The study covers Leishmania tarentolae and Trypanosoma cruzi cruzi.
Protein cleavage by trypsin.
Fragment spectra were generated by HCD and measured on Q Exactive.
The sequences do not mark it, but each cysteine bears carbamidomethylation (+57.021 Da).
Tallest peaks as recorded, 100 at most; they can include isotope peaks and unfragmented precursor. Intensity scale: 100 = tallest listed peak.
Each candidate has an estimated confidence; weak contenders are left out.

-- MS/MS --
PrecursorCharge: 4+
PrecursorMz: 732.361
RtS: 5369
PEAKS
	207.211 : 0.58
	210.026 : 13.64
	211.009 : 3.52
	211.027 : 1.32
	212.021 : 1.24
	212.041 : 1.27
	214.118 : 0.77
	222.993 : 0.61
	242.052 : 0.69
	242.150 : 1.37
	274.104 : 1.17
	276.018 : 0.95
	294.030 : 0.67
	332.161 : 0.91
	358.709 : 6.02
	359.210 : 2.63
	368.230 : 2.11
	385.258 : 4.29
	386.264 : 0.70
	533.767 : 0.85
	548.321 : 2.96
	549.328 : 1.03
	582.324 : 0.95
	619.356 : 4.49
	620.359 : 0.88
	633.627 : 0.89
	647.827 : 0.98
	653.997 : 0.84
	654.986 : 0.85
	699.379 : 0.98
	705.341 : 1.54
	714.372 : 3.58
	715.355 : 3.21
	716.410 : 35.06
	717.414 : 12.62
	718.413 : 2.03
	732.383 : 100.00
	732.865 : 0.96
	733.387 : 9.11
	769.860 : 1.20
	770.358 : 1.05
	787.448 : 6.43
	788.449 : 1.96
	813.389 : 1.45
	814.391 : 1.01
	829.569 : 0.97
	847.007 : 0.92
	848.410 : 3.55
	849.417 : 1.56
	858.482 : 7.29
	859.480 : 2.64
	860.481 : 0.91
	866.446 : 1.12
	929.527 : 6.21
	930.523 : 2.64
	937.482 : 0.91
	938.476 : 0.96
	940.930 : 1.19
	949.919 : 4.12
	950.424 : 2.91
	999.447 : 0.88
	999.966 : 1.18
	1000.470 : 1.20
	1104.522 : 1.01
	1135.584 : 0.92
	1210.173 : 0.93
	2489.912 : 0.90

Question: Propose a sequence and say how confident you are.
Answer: STKGHGVAQAELDDESTDGVAAAPAYPLR
Probability correct: 0.99

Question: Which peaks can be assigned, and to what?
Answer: 385.258 = y3 +PLR, 548.321 = y4 +Y, 619.356 = y5 +A, 716.410 = y6 +P, 358.709 = y6++, 787.448 = y7 +A, 858.482 = y8 +A, 929.527 = y9 +A, 866.446 = b9, 937.482 = b10 +A, 533.767 = b11++ +E, 647.827 = b13++ +LD, 705.341 = b14++ +D, 769.860 = b15++ +E, 813.389 = b16++ +S, 949.919 = b19++ +TDG, 633.627 = b19+++, 999.447 = b20++ +V, 368.230 = y3-NH3, 699.379 = y6-NH3, 940.930 = b19-H2O++, 214.118 = int(AAA), 242.150 = int(VAA), 274.104 = int(TDG), 332.161 = int(PAY), 359.210 = y6++ M+1, 386.264 = y3 M+1, 549.328 = y4 M+1, 620.359 = y5 M+1, 717.414 = y6 M+1, 718.413 = y6 M+2, 770.358 = b15++ M+1, 788.449 = y7 M+1, 859.480 = y8 M+1, 860.481 = y8 M+2, 930.523 = y9 M+1, 950.424 = b19++ M+1

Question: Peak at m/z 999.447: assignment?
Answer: m/z 999.447: b20++, the first 20 residues (STKGHGVAQAELDDESTDGV), charge 2+.

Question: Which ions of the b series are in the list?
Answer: b9, b10, b11, b13, b14, b15, b16, b19 and b20.